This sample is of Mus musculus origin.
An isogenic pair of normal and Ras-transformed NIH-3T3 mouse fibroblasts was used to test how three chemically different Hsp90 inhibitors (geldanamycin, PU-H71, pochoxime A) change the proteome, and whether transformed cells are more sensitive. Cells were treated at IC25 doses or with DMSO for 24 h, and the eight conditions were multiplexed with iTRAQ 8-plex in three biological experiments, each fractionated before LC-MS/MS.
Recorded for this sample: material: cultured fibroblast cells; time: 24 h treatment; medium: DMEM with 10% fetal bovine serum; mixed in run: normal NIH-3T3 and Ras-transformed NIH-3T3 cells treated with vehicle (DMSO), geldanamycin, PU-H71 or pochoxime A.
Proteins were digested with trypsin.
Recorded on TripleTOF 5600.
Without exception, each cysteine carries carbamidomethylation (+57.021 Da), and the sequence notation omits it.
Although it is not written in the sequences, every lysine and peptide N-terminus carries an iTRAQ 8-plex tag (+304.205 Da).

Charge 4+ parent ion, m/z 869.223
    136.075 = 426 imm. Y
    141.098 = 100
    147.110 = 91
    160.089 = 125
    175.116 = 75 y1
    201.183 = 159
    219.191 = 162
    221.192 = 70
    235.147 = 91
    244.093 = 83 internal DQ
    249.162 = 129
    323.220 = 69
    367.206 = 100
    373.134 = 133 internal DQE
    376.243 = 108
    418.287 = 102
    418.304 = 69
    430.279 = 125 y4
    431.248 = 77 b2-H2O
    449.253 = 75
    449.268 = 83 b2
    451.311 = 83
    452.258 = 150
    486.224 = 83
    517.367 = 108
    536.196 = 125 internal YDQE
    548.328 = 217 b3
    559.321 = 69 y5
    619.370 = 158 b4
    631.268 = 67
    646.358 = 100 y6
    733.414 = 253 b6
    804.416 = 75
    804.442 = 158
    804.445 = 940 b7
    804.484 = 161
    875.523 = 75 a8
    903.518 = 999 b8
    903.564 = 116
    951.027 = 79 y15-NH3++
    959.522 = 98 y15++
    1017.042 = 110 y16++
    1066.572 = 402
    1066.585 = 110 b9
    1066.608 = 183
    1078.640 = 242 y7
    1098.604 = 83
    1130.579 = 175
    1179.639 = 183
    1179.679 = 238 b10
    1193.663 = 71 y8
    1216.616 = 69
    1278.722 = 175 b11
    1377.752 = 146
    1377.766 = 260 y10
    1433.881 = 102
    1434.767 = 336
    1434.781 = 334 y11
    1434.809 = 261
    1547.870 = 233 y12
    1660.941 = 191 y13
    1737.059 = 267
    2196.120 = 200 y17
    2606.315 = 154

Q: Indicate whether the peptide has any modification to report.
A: No modification to report.

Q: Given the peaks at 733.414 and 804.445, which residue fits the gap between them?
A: The residue mass of alanine (A) is 71.037, which matches the gap of 71.031.

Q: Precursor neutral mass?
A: It comes to 3472.863 Da, via (m/z − 1.00728) × 4.

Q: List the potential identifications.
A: GSVAGGAVYLVYDQELLGPSDKSEAALR
Reliability: 99%

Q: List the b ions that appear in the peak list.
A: b2, b3, b4, b6, b7, b8, b9, b10 and b11.

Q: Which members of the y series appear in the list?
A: y1, y4, y5, y6, y7, y8, y10, y11, y12, y13, y15, y16 and y17.

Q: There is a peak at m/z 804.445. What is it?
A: What appears at m/z 804.445 is b7, namely the first 7 residues (GSVAGGA), charge 1+.

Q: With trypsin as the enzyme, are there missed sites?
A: 1 missed: after K22.